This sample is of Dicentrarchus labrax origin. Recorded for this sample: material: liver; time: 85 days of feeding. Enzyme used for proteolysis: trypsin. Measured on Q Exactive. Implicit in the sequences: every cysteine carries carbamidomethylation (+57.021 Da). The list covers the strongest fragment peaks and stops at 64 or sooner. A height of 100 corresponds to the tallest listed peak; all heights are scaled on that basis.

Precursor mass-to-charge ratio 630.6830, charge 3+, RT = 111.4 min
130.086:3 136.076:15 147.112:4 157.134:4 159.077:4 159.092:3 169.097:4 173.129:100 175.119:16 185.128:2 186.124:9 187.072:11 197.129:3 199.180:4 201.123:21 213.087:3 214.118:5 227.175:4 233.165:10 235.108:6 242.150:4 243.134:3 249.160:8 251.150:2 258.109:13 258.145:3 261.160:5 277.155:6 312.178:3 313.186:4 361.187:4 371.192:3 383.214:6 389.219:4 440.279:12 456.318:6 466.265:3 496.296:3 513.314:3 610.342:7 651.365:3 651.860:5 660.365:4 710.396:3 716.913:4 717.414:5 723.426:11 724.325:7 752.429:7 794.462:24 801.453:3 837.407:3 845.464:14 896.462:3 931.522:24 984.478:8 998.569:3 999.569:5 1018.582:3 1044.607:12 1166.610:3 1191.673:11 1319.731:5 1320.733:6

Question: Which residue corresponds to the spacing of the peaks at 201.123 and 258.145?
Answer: The spacing of 57.022 matches glycine (G), whose residue mass is 57.021.

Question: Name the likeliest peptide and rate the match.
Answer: SIGEAIQFLHAINIAHR
Conf.: 99%

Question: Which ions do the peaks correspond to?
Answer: {"internal AI-CO": 157.134, "internal GE-CO": 159.077, "a2": 173.129, "y1": 175.119, "internal AI": 185.128, "internal GE": 187.072, "b2": 201.123, "internal FL-CO": 233.165, "internal IQ": 242.150, "internal LH": 251.150, "internal GEA": 258.109, "b3": 258.145, "internal FL": 261.160, "y2": 312.178, "internal AIQ": 313.186, "internal IGEA": 371.192, "y3": 383.214, "y7-NH3 2+": 389.219, "y8 2+": 466.265, "y4": 496.296, "y5": 610.342, "y11-NH3 2+": 651.860, "y11 2+": 660.365, "y12 2+": 716.913, "y12 2+ 13C": 717.414, "y6": 723.426, "y13 2+": 752.429, "y7": 794.462, "y15 2+": 845.464, "y8": 931.522, "y9": 1044.607, "y10": 1191.673, "y11": 1319.731, "y11 13C": 1320.733}

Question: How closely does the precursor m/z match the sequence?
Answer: Calculated m/z: 630.6830; error: 0.0 ppm.